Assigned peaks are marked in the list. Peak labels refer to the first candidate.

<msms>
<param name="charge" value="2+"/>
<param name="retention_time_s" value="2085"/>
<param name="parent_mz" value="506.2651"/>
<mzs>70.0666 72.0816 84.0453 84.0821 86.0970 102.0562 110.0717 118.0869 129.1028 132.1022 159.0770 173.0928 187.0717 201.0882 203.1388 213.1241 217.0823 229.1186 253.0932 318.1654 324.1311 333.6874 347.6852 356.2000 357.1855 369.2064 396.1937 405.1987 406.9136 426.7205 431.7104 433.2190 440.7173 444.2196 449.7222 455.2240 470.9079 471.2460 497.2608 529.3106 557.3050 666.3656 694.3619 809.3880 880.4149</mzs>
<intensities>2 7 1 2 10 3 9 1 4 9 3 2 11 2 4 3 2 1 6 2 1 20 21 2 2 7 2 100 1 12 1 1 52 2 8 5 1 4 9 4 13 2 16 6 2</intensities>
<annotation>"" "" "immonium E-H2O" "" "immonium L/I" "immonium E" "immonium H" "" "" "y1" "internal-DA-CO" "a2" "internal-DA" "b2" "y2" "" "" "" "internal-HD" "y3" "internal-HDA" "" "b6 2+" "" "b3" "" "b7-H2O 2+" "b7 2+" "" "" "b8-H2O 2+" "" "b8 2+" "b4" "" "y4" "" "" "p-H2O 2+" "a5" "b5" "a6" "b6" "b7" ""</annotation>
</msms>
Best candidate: AERSLHDAL (0.50) or AERSIHDAL (0.50)
Precursor neutral mass: 1010.516 Da

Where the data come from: The material is from Homo sapiens. The study asks how the aminopeptidase ERAP2 shapes the peptide repertoire presented by HLA-B*40:02, an MHC class I allele linked to ankylosing spondylitis. HLA-B*40:02-bound peptides from wild-type and CRISPR ERAP2-knockout C1R-B*40:02 transfectant cells were compared by label-free quantitative LC-MS/MS, with three independent preparations per cell line. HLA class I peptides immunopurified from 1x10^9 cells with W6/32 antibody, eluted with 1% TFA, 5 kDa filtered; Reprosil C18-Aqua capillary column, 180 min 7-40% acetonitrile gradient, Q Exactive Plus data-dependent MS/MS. Conditions of this sample: strain: HMy2.C1R transfected with HLA-B*40:02; material: B lymphoblastoid cells; extract: HLA class I-bound peptides (W6/32 immunoaffinity, acid elution). Digestion enzyme: none used. Fragment ions were generated by HCD.